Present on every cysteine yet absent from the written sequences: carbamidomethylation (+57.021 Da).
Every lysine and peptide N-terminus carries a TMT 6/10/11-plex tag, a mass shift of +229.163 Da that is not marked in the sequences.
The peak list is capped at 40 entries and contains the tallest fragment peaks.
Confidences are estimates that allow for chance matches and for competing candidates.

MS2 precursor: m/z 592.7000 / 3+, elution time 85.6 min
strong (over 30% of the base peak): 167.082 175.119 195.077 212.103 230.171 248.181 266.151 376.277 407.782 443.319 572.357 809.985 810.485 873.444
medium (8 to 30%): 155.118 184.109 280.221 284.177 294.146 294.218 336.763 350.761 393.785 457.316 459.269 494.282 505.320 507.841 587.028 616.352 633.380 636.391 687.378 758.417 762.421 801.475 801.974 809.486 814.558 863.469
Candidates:
  KLNVTEQEK (firm)
PTMs: only the fixed ones | Chemical formula: C70[13C]12H141N16[15N]3O23 | Theoretical neutral mass: 1775.0761 Da | Precursor error: +1.1 ppm | Explained intensity: 43% | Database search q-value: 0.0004 | Stretches of unproven order: none
Ion assignments: 376.277 y1 | 505.320 y2 | 633.380 y3 | 762.421 y4 | 863.469 y5 | 294.218 b1²⁺ | 350.761 b2²⁺ | 814.558 b3 | 407.782 b3²⁺ | 457.316 b4²⁺ | 507.841 b5²⁺ | 572.357 b6²⁺ | 636.391 b7²⁺ | 616.352 y3-NH3 | 587.028 precursor-NH3³⁺ | 230.171 cleaved tag

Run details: Peptides were generated by digestion with trypsin. Source instrument: Q Exactive HF.